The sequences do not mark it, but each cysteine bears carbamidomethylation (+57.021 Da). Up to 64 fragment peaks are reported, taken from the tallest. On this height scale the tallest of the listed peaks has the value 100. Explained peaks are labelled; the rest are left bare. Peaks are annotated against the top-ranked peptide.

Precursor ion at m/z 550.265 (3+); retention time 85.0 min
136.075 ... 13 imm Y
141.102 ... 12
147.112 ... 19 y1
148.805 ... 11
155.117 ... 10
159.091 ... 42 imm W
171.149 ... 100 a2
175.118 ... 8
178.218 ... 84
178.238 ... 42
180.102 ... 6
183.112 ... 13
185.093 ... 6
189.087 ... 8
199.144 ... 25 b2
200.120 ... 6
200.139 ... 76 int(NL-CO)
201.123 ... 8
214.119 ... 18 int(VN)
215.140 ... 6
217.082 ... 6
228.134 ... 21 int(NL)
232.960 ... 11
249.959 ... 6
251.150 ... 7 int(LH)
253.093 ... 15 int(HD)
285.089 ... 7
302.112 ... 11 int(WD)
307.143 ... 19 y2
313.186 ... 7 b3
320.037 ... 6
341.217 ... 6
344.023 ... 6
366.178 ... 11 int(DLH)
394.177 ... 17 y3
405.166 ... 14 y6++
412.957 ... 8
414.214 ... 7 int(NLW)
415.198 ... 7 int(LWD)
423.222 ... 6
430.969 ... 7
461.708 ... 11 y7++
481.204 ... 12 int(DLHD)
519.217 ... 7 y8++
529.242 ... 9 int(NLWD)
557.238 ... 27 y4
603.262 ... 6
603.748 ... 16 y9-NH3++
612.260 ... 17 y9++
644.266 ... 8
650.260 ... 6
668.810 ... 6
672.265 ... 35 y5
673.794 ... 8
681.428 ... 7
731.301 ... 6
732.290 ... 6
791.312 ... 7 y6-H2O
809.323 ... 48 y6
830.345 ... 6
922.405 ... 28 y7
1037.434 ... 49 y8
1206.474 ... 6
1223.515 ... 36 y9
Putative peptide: VVNLWDLHDYSCK [99%]
Formula: C74H109N19O22S
Calculated monoisotopic mass: 1647.7715 Da
Share of listed intensity explained: 67%
Cleavages seen: 11 of 12
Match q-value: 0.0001
Observed mass: 1647.773 Da

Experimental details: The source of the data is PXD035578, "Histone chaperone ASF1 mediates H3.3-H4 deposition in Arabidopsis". Source organism: Arabidopsis thaliana. Conditions of this sample: strain: Col-0; method: IP-MS, 140 min gradient, Orbitrap. The proteins had been digested by trypsin. Fragmentation | HCD.